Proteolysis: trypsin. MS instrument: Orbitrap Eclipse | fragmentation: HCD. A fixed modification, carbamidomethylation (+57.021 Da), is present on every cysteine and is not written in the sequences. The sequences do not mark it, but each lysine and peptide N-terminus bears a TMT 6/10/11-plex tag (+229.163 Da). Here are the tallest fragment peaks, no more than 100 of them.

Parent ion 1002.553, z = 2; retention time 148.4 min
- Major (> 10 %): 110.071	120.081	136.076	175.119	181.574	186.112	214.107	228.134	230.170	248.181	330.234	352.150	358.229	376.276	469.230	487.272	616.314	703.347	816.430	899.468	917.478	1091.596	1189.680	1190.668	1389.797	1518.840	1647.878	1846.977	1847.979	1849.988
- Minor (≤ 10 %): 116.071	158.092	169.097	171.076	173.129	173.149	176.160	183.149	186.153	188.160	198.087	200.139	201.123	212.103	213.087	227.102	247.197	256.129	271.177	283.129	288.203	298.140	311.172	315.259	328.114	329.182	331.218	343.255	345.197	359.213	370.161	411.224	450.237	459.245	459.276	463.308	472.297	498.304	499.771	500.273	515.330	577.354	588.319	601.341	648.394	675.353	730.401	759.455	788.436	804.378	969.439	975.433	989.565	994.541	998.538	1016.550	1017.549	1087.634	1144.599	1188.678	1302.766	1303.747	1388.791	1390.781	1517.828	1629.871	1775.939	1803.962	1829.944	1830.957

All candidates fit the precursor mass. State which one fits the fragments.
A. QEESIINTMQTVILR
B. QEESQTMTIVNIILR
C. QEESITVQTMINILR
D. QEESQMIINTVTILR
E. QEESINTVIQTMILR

The answer is C. Per candidate, the matched b and y ions number 11 for A, 8 for B, 16 for C, 8 for D and 10 for E.

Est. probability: 99%
Ions assigned:
mz,ion
230.17,tag ion
175.12,y1
703.35,b4
358.23,b1
487.27,b2
330.23,a1
616.31,b3
816.43,b5
917.48,b6
1389.80,y12 isotope
899.47,b6-H2O
158.09,y1-NH3
1017.55,b7 isotope
1388.79,y12
1016.55,b7
588.32,a3
998.54,b7-H2O
311.17,int(TVQ-H2O)
459.28,a2
788.44,a5
1188.68,y10
288.20,y2
271.18,y2-NH3
675.35,a4
329.18,int(TVQ)
1087.63,y9
1144.60,b8
515.33,y4
759.46,y6
498.30,y4-NH3
1517.83,y13